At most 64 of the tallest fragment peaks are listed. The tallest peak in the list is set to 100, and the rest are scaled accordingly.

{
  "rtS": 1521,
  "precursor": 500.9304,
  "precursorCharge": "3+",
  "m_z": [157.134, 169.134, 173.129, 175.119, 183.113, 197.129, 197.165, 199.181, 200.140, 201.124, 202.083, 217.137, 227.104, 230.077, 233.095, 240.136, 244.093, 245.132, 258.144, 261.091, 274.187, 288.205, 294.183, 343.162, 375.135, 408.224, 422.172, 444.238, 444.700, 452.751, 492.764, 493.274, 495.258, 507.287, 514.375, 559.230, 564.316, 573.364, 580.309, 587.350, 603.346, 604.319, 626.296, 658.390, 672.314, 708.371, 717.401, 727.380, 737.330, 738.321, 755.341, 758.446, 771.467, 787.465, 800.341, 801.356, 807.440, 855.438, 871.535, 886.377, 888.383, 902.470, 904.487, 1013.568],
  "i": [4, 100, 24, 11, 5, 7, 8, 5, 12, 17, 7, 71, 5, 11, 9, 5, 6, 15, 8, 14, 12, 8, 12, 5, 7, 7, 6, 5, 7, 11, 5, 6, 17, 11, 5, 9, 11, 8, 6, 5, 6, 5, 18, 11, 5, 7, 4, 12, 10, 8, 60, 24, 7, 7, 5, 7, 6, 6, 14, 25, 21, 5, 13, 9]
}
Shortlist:
- MENIPEALDVNKK 90%
Modifications: none
Molecular formula: C64H109N17O22S
Calculated monoisotopic mass: 1499.7654 Da
Share of listed intensity explained: 10%
Cleavages seen: 5 of 12
Explained peaks: 233.095 is a2; 261.091 is b2; 375.135 is b3; 495.258 is parent-17^3; 507.287 is y9^2; 603.346 is y5; 787.465 is y7; 1013.568 is y9

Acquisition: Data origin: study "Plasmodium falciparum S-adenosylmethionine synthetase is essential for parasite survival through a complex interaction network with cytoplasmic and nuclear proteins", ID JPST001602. The sample: organism: Plasmodium falciparum; strain: NF54; extract: streptavidin pull-down of biotinylated proteins; method: nanoLC-MS/MS Orbitrap Exploris 480 DDA positive mode. Cleavage enzyme: trypsin. Which fragmentation method? HCD.